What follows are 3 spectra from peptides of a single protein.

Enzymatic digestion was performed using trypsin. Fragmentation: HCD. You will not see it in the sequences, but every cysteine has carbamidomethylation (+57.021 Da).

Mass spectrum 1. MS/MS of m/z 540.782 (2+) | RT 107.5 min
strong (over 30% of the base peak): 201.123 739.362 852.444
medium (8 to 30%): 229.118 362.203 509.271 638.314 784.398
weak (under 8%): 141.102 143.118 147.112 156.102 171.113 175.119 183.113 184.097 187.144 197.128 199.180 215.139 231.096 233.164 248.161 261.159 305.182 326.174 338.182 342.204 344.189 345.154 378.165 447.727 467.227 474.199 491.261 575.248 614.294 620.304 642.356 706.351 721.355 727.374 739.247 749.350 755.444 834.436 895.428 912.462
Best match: DIITEFGGTK
Assignment confidence: confident, 99%
Assigned peaks: 147.112 = y1, 248.161 = y2, 305.182 = y3, 362.203 = y4, 509.271 = y5, 638.314 = y6, 739.362 = y7, 852.444 = y8, 229.118 = b2, 342.204 = b3, 344.189 = y4-H2O, 491.261 = y5-H2O, 620.304 = y6-H2O, 721.355 = y7-H2O, 834.436 = y8-H2O, 201.123 = a2, 187.144 = internal-IT-CO, 197.128 = internal-IT-H2O, 215.139 = internal-IT, 231.096 = internal-TE, 378.165 = internal-TEF

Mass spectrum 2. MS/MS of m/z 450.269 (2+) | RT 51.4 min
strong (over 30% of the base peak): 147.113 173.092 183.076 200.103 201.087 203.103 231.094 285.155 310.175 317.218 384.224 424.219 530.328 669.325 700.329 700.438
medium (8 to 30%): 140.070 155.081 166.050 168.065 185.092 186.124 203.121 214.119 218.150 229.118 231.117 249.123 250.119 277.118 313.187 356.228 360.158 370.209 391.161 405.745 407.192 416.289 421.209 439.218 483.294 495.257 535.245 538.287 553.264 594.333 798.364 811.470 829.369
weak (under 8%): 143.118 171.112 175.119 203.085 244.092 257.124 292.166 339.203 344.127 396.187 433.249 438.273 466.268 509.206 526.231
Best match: AQGINVVAK
Assignment confidence: confident, 99%
Assigned peaks: 147.113 = y1, 218.150 = y2, 317.218 = y3, 416.289 = y4, 530.328 = y5, 700.438 = y7, 200.103 = b2, 257.124 = b3, 370.209 = b4, 811.470 = y8-NH3, 183.076 = b2-NH3, 285.155 = internal-GIN, 313.187 = internal-NVV, 384.224 = internal-GINV

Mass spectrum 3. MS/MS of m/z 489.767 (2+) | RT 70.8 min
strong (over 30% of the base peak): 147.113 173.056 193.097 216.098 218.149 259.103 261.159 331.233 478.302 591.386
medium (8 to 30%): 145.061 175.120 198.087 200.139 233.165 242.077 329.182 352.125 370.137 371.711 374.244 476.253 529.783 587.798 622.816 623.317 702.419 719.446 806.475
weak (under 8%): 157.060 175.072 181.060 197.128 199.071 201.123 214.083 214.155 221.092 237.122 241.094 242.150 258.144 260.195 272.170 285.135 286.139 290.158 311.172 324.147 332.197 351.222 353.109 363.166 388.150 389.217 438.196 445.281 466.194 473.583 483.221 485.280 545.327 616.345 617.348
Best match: GDSQIFIAK
Assignment confidence: confident, 99%
Assigned peaks: 147.113 = y1, 218.149 = y2, 331.233 = y3, 478.302 = y4, 591.386 = y5, 719.446 = y6, 806.475 = y7, 173.056 = b2, 388.150 = b4, 200.139 = y2-H2O, 201.123 = y2-NH3, 702.419 = y6-NH3, 242.077 = b3-H2O, 370.137 = b4-H2O, 483.221 = b5-H2O, 145.061 = a2, 198.087 = internal-SQ-H2O, 214.155 = internal-QI-CO, 216.098 = internal-SQ, 233.165 = internal-IF-CO, 242.150 = internal-QI, 261.159 = internal-IF, 311.172 = internal-SQI-H2O, 329.182 = internal-SQI, 332.197 = internal-FIA, 374.244 = internal-IFI, 389.217 = internal-QIF, 445.281 = internal-IFIA, 476.253 = internal-SQIF

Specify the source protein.
Biopolymer transporter Tol (B9G79_08875, A0A1Z3N8A5, Bdellovibrio bacteriovorus).

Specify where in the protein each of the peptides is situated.
GDSQIFIAK (360-368), AQGINVVAK (649-657), DIITEFGGTK (924-933).

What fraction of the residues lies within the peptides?
28 of 974 residues, which is 3%.